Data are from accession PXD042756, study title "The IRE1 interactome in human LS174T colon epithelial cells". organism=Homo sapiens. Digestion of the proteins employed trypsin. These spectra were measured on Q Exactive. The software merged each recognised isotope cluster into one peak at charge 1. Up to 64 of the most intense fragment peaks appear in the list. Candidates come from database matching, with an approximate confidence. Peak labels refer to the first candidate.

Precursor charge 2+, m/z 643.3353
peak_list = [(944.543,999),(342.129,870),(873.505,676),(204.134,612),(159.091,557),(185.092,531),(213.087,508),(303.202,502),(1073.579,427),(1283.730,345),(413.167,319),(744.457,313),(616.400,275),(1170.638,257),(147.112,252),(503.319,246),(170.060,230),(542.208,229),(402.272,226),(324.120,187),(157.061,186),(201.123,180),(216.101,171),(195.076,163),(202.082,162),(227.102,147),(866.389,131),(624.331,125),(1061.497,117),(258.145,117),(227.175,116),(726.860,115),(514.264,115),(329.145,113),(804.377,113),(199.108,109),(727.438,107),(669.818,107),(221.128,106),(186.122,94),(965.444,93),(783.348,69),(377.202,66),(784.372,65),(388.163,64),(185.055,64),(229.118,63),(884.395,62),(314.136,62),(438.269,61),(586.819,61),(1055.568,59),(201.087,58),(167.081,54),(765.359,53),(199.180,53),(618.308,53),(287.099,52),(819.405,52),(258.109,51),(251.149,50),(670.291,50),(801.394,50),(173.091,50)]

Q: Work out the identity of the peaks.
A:
147.112 → y1 +K
204.134 → y2 +G
303.202 → y3 +V
402.272 → y4 +V
503.319 → y5 +T
616.400 → y6 +L
744.457 → y7 +Q
873.505 → y8 +E
944.543 → y9 +A
1073.579 → y10 +E
1170.638 → y11 +P
213.087 → b2 +DP
342.129 → b3 +E
413.167 → b4 +A
542.208 → b5 +E
783.348 → b7 +QL
884.395 → b8 +T
186.122 → y2-H2O
727.438 → y7-NH3
1055.568 → y10-H2O
195.076 → b2-H2O
324.120 → b3-H2O
866.389 → b8-H2O
965.444 → b9-H2O
185.092 → a2
314.136 → a3
173.091 → internal-EA-CO
199.108 → internal-PE-CO
201.087 → internal-EA
201.123 → internal-TV
227.102 → internal-PE
258.109 → internal-EQ
329.145 → internal-AEQ

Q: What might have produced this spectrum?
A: {"DPEAEQLTVVGK": "very high, 99%"}

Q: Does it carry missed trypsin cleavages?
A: None.

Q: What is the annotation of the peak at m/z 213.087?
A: m/z 213.087: b2, the first 2 residues (DP), charge 1+.

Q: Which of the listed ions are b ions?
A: b2, b3, b4, b5, b7 and b8.

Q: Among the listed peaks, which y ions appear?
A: y1, y2, y3, y4, y5, y6, y7, y8, y9, y10 and y11.